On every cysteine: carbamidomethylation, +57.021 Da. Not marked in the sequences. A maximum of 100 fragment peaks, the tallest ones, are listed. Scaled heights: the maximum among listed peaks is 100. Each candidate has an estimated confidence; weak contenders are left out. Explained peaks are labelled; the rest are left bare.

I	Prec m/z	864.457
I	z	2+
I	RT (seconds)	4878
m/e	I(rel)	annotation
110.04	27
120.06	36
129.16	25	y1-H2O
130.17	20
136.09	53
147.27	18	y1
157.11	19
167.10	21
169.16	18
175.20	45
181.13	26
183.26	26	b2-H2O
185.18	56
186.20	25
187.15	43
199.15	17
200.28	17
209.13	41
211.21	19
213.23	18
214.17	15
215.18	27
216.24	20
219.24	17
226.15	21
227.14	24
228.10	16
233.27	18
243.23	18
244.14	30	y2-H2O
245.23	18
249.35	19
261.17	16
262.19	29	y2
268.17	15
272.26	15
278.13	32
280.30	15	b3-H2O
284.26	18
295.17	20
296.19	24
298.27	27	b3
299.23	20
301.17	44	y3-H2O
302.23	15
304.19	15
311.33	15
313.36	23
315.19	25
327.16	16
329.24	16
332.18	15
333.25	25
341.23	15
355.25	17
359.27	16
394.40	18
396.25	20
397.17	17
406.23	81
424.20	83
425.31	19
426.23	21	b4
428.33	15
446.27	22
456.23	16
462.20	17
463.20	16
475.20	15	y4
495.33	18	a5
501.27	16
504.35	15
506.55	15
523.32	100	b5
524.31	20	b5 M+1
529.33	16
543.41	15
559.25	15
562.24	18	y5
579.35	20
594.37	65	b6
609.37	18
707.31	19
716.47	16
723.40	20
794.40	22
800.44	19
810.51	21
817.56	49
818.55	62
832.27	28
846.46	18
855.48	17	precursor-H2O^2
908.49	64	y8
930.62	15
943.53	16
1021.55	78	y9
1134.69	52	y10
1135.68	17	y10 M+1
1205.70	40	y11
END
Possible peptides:
  SIPQPAIIM[Oxidation]AQSRGDK (0.99)
PTMs: oxidation on M9
Theoretical neutral mass: 1726.9036 Da
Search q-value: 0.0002
Order taken from the database: S1-P3, M9-Q11, R13-G14

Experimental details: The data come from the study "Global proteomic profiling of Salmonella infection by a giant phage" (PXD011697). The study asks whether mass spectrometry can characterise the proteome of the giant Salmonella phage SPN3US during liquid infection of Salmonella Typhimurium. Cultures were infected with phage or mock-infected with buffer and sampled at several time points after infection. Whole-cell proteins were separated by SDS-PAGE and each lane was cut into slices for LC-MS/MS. Conditions of this sample: organism: Salmonella enterica serovar Typhimurium; material: cells; medium: M9CA medium with glucose. Digestion: trypsin. The mass spectrometer was Orbitrap Fusion Lumos. The fragment scans are low resolution (about ±0.5 m/z).